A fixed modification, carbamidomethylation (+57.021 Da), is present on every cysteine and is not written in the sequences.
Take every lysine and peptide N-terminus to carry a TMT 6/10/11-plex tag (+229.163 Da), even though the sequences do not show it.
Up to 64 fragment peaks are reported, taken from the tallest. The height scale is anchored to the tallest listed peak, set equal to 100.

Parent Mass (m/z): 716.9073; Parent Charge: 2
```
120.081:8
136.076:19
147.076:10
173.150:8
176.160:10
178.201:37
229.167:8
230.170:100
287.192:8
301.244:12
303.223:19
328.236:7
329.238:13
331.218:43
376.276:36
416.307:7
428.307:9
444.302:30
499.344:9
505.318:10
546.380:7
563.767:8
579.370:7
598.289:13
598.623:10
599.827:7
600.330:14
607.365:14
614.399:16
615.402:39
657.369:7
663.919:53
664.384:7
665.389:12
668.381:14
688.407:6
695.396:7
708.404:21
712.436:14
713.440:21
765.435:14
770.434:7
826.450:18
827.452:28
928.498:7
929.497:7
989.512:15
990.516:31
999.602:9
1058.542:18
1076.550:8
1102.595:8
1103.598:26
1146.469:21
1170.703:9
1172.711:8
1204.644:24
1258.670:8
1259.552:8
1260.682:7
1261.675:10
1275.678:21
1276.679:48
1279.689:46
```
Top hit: TLYGTYEK - secure, 99%
Elemental formula: C61[13C]8H107N11[15N]2O19; Calculated mass: 1431.8015 Da; Precursor mass error: -1.0 ppm; Bond coverage: 7 of 7; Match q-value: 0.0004
Interpreted peaks:
```
120.081:8 [unassigned]
136.076:19 [imm(Y)]
147.076:10 [unassigned]
173.150:8 [unassigned]
176.160:10 [unassigned]
178.201:37 [unassigned]
229.167:8 [unassigned]
230.170:100 [cleaved tag]
287.192:8 [unassigned]
301.244:12 [unassigned]
303.223:19 [a1+]
328.236:7 [unassigned]
329.238:13 [unassigned]
331.218:43 [b1+]
376.276:36 [y1+]
416.307:7 [a2+]
428.307:9 [unassigned]
444.302:30 [b2+]
499.344:9 [unassigned]
505.318:10 [y2+]
546.380:7 [unassigned]
563.767:8 [unassigned]
579.370:7 [a3+]
598.289:13 [unassigned]
598.623:10 [unassigned]
599.827:7 [unassigned]
600.330:14 [unassigned]
607.365:14 [b3+]
614.399:16 [unassigned]
615.402:39 [unassigned]
657.369:7 [unassigned]
663.919:53 [unassigned]
664.384:7 [b4+]
665.389:12 [unassigned]
668.381:14 [y3+]
688.407:6 [unassigned]
695.396:7 [unassigned]
708.404:21 [unassigned]
712.436:14 [unassigned]
713.440:21 [unassigned]
765.435:14 [b5+]
770.434:7 [unassigned]
826.450:18 [y5+]
827.452:28 [unassigned]
928.498:7 [b6+]
929.497:7 [b6+ isotope]
989.512:15 [y6+]
990.516:31 [unassigned]
999.602:9 [unassigned]
1058.542:18 [unassigned]
1076.550:8 [unassigned]
1102.595:8 [y7+]
1103.598:26 [unassigned]
1146.469:21 [unassigned]
1170.703:9 [unassigned]
1172.711:8 [unassigned]
1204.644:24 [unassigned]
1258.670:8 [unassigned]
1259.552:8 [unassigned]
1260.682:7 [unassigned]
1261.675:10 [unassigned]
1275.678:21 [unassigned]
1276.679:48 [unassigned]
1279.689:46 [unassigned]
```

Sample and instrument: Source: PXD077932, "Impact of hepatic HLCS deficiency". The sample comes from Mus musculus. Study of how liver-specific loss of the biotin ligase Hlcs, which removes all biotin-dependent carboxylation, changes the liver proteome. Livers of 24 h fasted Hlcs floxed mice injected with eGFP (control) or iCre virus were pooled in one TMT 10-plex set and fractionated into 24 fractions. The sample: run type: fraction series; material: liver; genotype: Hlcs floxed; time: 24 h fasted; tmt mix: eGFP-injected control and iCre-injected Hlcs liver knockout; fraction: 7. Digestion enzyme: trypsin. Acquisition details: instrument Orbitrap Fusion Lumos, fragmentation HCD.